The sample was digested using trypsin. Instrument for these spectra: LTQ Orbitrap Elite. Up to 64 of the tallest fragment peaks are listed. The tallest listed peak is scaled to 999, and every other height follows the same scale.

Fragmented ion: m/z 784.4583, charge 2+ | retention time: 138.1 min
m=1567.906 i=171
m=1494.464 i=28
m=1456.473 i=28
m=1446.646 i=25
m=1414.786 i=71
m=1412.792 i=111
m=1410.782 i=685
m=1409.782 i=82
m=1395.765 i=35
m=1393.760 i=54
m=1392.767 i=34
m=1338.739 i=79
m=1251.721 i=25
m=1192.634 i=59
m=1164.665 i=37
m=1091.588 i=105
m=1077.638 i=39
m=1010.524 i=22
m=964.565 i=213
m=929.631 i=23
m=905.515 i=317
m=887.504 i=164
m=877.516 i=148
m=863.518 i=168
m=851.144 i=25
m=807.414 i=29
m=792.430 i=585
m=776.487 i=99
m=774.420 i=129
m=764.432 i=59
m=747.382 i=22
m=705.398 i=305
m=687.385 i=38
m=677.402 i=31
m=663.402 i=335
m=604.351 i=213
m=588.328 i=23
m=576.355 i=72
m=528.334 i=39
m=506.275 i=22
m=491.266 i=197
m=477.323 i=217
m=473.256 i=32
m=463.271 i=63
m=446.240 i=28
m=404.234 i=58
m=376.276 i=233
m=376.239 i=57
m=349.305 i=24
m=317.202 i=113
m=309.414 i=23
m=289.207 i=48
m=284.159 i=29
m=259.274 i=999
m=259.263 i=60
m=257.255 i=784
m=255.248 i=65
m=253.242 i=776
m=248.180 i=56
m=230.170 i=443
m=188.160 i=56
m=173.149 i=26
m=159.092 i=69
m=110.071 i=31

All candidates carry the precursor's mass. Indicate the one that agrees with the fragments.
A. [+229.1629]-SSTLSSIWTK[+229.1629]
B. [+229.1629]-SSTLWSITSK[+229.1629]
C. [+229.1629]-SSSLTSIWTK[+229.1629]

Answer: C
Count of matched b and y ions: 14 for A, 6 for B and 16 for C.

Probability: 0.99
Interpreted peaks:
mz,ion
792.430,b6+
230.170,whole tag
663.402,y3+
905.515,b7+
705.398,b5+
376.276,y1+
477.323,y2+
604.351,b4+
964.565,y6+
491.266,b3+
1567.906,prec+
863.518,y5+
887.504,b7-H2O+
877.516,a7+
774.420,b6-H2O+
317.202,b1+
1091.588,b8+
776.487,y4+
576.355,a4+
159.092,W immonium
463.271,a3+
1192.634,b9+
764.432,a6+
404.234,b2+
376.239,a2+
289.207,a1+
687.385,b5-H2O+
473.256,b3-H2O+
677.402,a5+
1251.721,y9+